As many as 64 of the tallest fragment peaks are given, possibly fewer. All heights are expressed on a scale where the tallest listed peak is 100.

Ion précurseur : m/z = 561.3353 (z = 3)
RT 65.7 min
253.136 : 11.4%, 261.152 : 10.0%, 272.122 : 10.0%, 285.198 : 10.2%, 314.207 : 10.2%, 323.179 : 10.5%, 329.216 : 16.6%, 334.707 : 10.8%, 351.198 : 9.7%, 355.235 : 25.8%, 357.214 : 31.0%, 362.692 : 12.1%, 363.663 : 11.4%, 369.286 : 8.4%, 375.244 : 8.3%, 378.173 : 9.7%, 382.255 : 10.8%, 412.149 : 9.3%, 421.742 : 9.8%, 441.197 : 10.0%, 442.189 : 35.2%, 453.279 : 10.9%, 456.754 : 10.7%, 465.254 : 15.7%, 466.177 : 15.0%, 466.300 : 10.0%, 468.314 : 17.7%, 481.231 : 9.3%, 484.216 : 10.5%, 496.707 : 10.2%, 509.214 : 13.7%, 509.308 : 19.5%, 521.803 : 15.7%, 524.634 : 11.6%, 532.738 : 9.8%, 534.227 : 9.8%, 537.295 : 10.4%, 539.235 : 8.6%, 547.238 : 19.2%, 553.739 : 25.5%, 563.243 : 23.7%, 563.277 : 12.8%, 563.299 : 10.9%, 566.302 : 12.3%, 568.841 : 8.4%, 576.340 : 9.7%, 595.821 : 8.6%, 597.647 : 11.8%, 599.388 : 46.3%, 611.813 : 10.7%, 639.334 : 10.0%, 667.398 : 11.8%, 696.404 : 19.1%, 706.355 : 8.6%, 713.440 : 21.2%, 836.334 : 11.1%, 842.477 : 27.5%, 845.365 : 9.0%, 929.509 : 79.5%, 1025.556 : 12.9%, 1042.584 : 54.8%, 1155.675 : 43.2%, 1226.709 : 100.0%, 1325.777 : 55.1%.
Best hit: ATAIVAILSENPKINK (high)
Molecular formula: C75H132N20O23 | Mass error: +3.9 ppm | Share of listed intensity explained: 53% | Bonds covered: 9 of 15 | From protein: Chemotaxis protein MotB (SAMN05444388_10823, A0A1M6PAU9) | Protein positions: 251-266 | Residues the ladder does not order: A1-I4, P12-I14, N15-K16
Assigned peaks:
253.136 : 11.4% ?, 261.152 : 10.0% y2, 272.122 : 10.0% ?, 285.198 : 10.2% ?, 314.207 : 10.2% int ILS, 323.179 : 10.5% ?, 329.216 : 16.6% a4, 334.707 : 10.8% ?, 351.198 : 9.7% ?, 355.235 : 25.8% int AIVA, 357.214 : 31.0% b4, 362.692 : 12.1% ?, 363.663 : 11.4% ?, 369.286 : 8.4% ?, 375.244 : 8.3% ?, 378.173 : 9.7% ?, 382.255 : 10.8% ?, 412.149 : 9.3% ?, 421.742 : 9.8% y7 2+, 441.197 : 10.0% ?, 442.189 : 35.2% ?, 453.279 : 10.9% ?, 456.754 : 10.7% ?, 465.254 : 15.7% y8 2+, 466.177 : 15.0% ?, 466.300 : 10.0% ?, 468.314 : 17.7% ?, 481.231 : 9.3% ?, 484.216 : 10.5% ?, 496.707 : 10.2% ?, 509.214 : 13.7% ?, 509.308 : 19.5% b6-H2O, 521.803 : 15.7% y9 2+, 524.634 : 11.6% ?, 532.738 : 9.8% ?, 534.227 : 9.8% ?, 537.295 : 10.4% ?, 539.235 : 8.6% ?, 547.238 : 19.2% ?, 553.739 : 25.5% ?, 563.243 : 23.7% ?, 563.277 : 12.8% ?, 563.299 : 10.9% ?, 566.302 : 12.3% ?, 568.841 : 8.4% ?, 576.340 : 9.7% ?, 595.821 : 8.6% ?, 597.647 : 11.8% ?, 599.388 : 46.3% y5, 611.813 : 10.7% ?, 639.334 : 10.0% ?, 667.398 : 11.8% ?, 696.404 : 19.1% y6-NH3, 706.355 : 8.6% ?, 713.440 : 21.2% y6, 836.334 : 11.1% ?, 842.477 : 27.5% y7, 845.365 : 9.0% ?, 929.509 : 79.5% y8, 1025.556 : 12.9% y9-NH3, 1042.584 : 54.8% y9, 1155.675 : 43.2% y10, 1226.709 : 100.0% y11, 1325.777 : 55.1% y12.

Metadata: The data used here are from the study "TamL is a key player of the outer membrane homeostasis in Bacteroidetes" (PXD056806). Sampled organism(s): Flavobacterium johnsoniae. Recorded for this sample: medium: CYE medium. Cleaved with trypsin. The data come from timsTOF Pro.